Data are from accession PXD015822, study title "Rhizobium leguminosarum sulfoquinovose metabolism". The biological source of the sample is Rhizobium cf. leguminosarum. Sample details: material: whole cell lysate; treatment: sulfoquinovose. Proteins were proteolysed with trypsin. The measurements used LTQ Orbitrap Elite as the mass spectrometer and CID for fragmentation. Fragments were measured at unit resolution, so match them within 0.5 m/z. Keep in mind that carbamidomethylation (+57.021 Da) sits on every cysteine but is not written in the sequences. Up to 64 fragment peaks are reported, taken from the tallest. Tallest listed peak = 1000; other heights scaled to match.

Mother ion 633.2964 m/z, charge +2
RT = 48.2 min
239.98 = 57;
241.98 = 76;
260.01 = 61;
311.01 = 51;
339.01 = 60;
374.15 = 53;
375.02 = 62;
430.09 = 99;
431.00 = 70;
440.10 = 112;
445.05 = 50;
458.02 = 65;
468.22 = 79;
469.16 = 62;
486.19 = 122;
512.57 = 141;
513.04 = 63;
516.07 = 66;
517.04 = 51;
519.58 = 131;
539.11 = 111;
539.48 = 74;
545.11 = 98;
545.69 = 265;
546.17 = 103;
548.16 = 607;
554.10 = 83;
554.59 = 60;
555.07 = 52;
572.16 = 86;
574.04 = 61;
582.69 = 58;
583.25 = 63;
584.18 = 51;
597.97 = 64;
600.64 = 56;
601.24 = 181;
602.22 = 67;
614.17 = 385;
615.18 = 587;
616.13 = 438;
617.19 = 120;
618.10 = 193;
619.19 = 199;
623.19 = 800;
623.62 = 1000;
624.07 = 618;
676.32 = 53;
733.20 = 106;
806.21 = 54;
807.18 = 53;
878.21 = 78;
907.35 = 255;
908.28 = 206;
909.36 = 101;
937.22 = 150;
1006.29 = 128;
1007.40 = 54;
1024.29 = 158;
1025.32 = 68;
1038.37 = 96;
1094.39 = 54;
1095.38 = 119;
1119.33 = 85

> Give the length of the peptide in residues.
Residues: 12.

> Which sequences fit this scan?
AVASGM[Oxidation]NPM[Oxidation]DLK
Match confidence: 0.99

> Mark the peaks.
y2 260.01; b4-H2O 311.01; y3 375.02; y9^2 512.57; y10-H2O^2 539.11; y10^2 548.16; y5-H2O 601.24; y5 619.19; y6 733.20; y8 937.22; b10 1006.29; b10 iso1 1007.40; y9 1024.29; y9 iso1 1025.32; y10 1095.38; b11 1119.33

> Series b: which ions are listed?
b10 and b11.

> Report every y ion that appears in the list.
y2, y3, y5, y6, y8, y9 and y10.

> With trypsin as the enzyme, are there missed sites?
No missed cleavages.